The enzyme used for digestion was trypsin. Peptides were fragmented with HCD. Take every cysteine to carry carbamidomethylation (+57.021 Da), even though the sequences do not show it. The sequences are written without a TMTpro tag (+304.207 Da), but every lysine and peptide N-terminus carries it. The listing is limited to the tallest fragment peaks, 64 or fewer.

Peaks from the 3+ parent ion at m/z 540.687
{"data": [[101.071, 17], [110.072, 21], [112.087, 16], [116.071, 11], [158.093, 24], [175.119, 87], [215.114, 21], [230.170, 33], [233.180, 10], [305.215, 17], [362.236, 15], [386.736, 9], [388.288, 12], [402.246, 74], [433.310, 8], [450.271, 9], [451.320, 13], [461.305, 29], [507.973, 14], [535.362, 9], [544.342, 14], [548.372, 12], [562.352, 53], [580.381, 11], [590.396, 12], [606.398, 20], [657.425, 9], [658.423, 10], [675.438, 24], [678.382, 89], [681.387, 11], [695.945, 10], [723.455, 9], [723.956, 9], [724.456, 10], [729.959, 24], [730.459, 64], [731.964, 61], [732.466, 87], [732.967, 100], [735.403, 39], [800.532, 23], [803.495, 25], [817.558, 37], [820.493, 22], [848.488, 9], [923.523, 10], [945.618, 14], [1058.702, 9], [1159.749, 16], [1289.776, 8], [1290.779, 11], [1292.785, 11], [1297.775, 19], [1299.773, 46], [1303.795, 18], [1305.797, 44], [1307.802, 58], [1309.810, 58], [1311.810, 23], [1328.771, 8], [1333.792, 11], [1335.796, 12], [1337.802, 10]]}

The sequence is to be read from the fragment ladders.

The precursor sits at m/z 540.687 with charge 3+, so the neutral mass is 1619.039 Da.

From a start of water plus a proton (19.018), the y ions read from the C-terminal end:
y1 175.119: +156.101 = R
y ion 817.558: +642.439 = a stretch of undetermined residues
y ion 945.618: +128.060 = Q
y ion 1058.702: +113.084 = L/I
y ion 1159.749: +101.047 = T
Spacing between the final y ion and MH+: 460.30 = a gap consistent with R, or G + V, after taking off the terminal +304.21

b ladder, read from the N-terminal end, beginning with a proton (1.007):
b1 362.236: +361.229 = G with the terminal +304.21
b2 461.305: +99.069 = V
b3 562.352: +101.047 = T
b4 675.438: +113.086 = L/I
b5 803.495: +128.057 = Q

Sequence with mass gaps: GVTLQ[642.439 Da]R. Each L may be isoleucine.

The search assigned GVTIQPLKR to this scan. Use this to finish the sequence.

642.439 = PLK(tmtpro) (calculated 642.439)
Total: 1619.038 Da calculated, 1619.039 Da from the precursor.

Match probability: 99%
Ion assignments: 101.071 = imm Q, 112.087 = imm R-17, 158.093 = y1-17, 175.119 = y1, 305.215 = whole tag, 362.236 = b1, 433.310 = a2, 461.305 = b2, 544.342 = b3-18, 562.352 = b3, 580.381 = y7^2+, 590.396 = y2-17, 657.425 = b4-18, 675.438 = b4, 800.532 = y4-17, 803.495 = b5, 817.558 = y4, 945.618 = y5, 1058.702 = y6, 1159.749 = y7